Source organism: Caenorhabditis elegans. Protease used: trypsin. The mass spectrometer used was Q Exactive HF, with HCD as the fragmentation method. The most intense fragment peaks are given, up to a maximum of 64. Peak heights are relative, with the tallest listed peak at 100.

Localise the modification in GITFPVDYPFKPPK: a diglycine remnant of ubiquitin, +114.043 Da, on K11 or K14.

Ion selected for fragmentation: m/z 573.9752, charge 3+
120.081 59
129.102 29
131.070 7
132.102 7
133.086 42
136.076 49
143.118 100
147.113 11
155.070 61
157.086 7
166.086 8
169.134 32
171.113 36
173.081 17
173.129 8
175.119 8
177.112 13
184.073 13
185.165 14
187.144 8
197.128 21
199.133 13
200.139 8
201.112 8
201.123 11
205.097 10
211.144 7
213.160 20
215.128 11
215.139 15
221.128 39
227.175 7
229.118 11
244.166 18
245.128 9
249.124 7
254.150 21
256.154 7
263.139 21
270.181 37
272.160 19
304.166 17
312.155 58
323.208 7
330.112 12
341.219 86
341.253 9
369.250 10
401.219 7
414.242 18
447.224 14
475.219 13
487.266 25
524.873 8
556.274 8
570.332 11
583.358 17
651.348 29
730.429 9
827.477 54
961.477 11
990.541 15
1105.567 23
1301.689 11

y1 at 147.113 and y3 at 341.219: consistent with K11, not with K14. The peptide is GITFPVDYPFK(+114.04)PPK; the site is K11.

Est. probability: 99%
Assignments: immonium F 120.08 | y1-18 129.10 | immonium Y 136.08 | a2 143.12 | y1 147.11 | int(PV-28) 169.13 | b2 171.11 | int(IT-28) 187.14 | int(PV) 197.13 | int(IT) 215.14 | int(TF-28) 221.13 | y2 244.17 | int(FP) 245.13 | int(TF) 249.12 | b3-18 254.15 | b3 272.16 | int(PVD) 312.16 | y3-18 323.21 | y3 341.22 | b4-18 401.22 | y6^2 414.24 | int(PVDY) 475.22 | int(PFK(+114.04)) 487.27 | y4 583.36 | y10^2 651.35 | y5 730.43 | y6 827.48 | y7 990.54 | y8 1105.57 | y10 1301.69